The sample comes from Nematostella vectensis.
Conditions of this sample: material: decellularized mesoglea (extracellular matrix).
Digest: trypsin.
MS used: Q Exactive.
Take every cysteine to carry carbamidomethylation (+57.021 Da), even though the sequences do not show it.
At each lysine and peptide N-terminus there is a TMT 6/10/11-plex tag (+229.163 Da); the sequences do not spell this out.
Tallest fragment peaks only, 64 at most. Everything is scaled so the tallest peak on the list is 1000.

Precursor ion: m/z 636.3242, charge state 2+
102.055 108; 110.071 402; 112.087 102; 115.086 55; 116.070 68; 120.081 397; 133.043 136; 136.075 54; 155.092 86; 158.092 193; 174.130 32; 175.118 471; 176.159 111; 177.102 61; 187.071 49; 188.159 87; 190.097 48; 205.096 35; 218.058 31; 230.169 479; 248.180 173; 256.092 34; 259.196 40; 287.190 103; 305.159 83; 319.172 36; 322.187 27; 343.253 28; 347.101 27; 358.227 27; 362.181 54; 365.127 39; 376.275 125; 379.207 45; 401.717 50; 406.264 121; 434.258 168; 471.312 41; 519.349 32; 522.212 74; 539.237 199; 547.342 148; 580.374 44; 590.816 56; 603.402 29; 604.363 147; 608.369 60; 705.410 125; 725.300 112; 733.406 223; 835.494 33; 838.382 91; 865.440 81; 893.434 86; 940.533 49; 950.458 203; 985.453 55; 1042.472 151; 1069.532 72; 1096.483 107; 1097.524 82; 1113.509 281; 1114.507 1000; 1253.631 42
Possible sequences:
#1 GFLGECGFR - 0.99
Mods: only the fixed ones | Molecular formula: C54[13C]4H87N14[15N]O15S | Calculated monoisotopic mass: 1270.6331 Da | Precursor error: +0.6 ppm | Matched intensity: 58% | Cleavages seen: 8 of 8 | Organism: Nematostella vectensis | Measured neutral mass: 1270.634 Da
Labelled peaks:
whole tag	230.169
y1	175.118
imm(F)	120.081
b5	733.406
b7	950.458
y4	539.237
y1-NH3	158.092
b2	434.258
b3	547.342
b4	604.363
imm(C(cam))	133.043
a5	705.410
a2	406.264
y6	725.300
imm(E)	102.055
b1	287.190
imm(R-NH3)	112.087
y7	838.382
b6	893.434
y2-NH3	305.159
b8	1097.524
a6	865.440
y4-NH3	522.212
a8	1069.532
int. GF-CO	177.102
y8	985.453
y3-NH3	362.181
int. GE	187.071
y3	379.207
a1	259.196
int. CGF	365.127
int. GF	205.096
a3	519.349
int. CG	218.058
y2	322.187
int. GEC	347.101